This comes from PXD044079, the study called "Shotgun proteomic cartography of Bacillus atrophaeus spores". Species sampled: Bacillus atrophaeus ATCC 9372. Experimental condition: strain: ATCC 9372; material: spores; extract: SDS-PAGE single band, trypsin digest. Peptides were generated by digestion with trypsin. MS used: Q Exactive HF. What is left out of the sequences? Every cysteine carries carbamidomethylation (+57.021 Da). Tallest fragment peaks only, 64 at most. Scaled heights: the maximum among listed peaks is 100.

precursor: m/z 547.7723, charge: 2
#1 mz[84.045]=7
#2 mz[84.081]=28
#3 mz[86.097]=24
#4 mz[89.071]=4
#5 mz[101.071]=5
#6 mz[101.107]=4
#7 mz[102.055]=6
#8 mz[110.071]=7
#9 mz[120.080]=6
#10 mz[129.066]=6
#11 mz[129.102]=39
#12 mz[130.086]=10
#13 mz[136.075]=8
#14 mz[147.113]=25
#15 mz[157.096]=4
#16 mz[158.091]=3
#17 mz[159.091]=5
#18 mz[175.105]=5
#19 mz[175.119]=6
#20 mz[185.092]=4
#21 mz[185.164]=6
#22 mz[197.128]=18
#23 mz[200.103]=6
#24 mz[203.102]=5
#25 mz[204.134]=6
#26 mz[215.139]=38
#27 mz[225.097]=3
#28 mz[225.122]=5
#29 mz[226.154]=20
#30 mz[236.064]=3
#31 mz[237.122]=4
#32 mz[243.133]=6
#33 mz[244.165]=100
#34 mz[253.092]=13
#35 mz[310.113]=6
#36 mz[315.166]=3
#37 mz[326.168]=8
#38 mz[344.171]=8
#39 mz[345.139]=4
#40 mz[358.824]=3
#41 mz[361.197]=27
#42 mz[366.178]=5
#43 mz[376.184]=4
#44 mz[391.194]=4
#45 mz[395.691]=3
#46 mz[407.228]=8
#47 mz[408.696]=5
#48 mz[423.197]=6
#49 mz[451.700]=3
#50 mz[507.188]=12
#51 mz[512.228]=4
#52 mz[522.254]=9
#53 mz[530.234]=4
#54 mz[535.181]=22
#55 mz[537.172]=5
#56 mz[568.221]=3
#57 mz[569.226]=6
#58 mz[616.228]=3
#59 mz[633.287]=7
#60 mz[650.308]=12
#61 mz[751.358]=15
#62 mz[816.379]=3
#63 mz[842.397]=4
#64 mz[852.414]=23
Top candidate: EITTQDYPK [very high, 99%]
Modified residues: none; Monoisotopic mass: 1093.5292 Da; Precursor error: +0.8 ppm; Backbone bonds with an ion: 7 of 8; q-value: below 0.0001; Organism: Bacillus atrophaeus; Neutral mass: 1093.530 Da; Order not fixed by the main ion series: E1-I2
Matched peaks: y2 at 244.17 | y1-H2O at 129.10 | a2 at 215.14 | K-NH3 immonium at 84.08 | y1 at 147.11 | L/I immonium at 86.10 | y7 at 852.41 | y2-H2O at 226.15 | y6 at 751.36 | y5 at 650.31 | y1-NH3 at 130.09 | y4 at 522.25 | y3 at 407.23 | b3-H2O at 326.17 | Y immonium at 136.08 | E-H2O immonium at 84.05 | y5-NH3 at 633.29 | a1 at 102.06 | b2 at 243.13 | internal TT at 203.10 | b2-H2O at 225.12 | Q immonium at 101.07 | internal TQD at 345.14 | K immonium at 101.11 | internal TT-H2O at 185.09 | y6++ at 376.18